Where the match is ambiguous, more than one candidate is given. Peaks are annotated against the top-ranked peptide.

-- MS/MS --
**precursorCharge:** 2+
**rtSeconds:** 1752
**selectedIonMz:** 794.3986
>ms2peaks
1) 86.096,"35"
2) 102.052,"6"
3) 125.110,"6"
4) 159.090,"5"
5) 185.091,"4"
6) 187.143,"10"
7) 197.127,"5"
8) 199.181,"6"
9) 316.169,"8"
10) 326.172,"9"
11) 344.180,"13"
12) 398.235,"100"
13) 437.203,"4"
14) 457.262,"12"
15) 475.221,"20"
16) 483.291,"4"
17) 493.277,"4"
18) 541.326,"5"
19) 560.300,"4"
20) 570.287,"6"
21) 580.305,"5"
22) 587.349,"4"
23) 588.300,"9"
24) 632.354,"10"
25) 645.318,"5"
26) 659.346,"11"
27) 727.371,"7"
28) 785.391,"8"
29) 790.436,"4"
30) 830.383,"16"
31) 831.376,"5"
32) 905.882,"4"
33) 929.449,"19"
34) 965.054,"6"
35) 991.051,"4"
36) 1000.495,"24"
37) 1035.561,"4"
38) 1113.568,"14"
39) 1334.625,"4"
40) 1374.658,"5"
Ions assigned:
y4+: 493.28
y5+ +S: 580.31
y6+ +F: 727.37
y7+ +C: 830.38
y8+ +V: 929.45
y9+ +A: 1000.50
y10+ +I: 1113.57
b3+ +LTE: 344.18
b4+ +M: 475.22
b5+ +I: 588.30
b6+ +A: 659.35
b2-H2O+: 197.13
b3-H2O+: 326.17
b5-H2O+: 570.29
a2+: 187.14
precursor-H2O++: 785.39
MIA internal: 316.17
imm. L/I: 86.10
Best hit: LTEMIAVCFSQAFK, firm
PTMs: none; Chemical formula: C72H114N16O20S2; Calculated mass: 1586.7837 Da; Mass error: -0.6 ppm; Intensity explained: 51%; Bond coverage: 8 of 13; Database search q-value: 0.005; Measured neutral mass: 1586.783 Da; Order taken from the database: L1-E3, Q11-K14

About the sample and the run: For digestion, trypsin was used. Fragmentation type: CID.